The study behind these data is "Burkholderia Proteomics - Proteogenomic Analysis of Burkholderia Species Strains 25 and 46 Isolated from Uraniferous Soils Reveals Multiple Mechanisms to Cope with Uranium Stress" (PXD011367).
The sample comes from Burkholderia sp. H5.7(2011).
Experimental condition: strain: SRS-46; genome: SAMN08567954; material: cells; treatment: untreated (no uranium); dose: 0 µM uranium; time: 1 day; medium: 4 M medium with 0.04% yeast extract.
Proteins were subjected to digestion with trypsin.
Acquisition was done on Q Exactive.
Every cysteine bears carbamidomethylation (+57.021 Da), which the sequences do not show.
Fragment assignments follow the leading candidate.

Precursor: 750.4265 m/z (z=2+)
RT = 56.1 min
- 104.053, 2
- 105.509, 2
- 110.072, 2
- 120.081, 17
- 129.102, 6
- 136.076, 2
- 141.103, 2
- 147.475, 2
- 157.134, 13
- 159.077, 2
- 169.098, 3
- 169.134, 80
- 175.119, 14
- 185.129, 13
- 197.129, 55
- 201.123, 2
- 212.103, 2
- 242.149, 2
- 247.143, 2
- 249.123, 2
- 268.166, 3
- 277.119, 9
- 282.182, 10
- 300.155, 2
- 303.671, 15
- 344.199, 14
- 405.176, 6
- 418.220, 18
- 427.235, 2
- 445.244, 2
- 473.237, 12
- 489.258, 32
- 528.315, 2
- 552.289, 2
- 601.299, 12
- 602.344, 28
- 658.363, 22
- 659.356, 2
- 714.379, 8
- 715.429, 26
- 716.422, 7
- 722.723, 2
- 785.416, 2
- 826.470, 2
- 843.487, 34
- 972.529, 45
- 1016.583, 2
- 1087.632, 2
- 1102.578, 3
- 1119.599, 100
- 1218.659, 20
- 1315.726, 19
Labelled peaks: y9 at 1119.599, internal PV-28 at 169.134, internal PV at 197.129, y8 at 972.529, y7 at 843.487, y4 at 489.258, y5 at 602.344, y6 at 715.429, y11(2+) at 658.363, y10 at 1218.659, y11 at 1315.726, y3 at 418.220, Imm-F at 120.081, y1 at 175.119, internal PVF at 344.199, a2 at 157.134, b2 at 185.129, internal PVFEQ at 601.299, internal PVFE at 473.237, b3 at 282.182, internal FE at 277.119, internal PVFEQL at 714.379, internal FEQ at 405.176, internal AP at 169.098, internal APV at 268.166, y9-17 at 1102.578, internal QL at 242.149, y7-17 at 826.470, b7 at 785.416, b5 at 528.315, internal FE-28 at 249.123, internal VF at 247.143, internal AP-28 at 141.103
Ranked matches: {"LAPVFEQLLAGWR": "99%"}
Formula: C72H110N18O17
Monoisotopic mass: 1498.8296 Da
Explained intensity: 92%
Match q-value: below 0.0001
Observed mass: 1498.838 Da
Residues the ladder does not order: L1-A2, G11-W12